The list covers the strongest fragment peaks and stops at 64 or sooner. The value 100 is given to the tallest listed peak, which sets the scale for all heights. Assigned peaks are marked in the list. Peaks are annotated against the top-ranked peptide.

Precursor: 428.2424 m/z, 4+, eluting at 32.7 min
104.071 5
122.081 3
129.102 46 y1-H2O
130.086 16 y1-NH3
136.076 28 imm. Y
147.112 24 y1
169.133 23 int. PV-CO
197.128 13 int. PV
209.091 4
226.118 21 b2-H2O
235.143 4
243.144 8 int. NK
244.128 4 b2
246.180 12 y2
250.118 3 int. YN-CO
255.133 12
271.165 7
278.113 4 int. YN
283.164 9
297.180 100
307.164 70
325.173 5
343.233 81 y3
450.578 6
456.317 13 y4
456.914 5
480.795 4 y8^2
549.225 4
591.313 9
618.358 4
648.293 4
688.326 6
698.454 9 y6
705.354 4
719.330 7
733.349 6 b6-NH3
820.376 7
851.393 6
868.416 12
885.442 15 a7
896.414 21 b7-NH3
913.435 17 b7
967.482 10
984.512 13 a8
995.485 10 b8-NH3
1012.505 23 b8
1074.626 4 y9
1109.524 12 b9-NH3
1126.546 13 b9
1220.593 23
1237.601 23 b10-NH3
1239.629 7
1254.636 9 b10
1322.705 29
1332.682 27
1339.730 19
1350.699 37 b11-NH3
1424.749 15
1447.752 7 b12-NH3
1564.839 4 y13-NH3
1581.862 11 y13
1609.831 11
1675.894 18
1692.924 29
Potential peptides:
1. KDKTYNYVNKLPVK: fairly high, 90%
Mods: none
Theoretical neutral mass: 1708.9512 Da
Mass error: -6.3 ppm
Share of listed intensity explained: 53%
Bond coverage: 11 of 13
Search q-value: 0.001
Stretches of unproven order: K3-Y5

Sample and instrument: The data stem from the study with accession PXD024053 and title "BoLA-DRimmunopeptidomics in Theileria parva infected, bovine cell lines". Derived from Bos taurus. Data were acquired on peptides that had not been treated with a protease.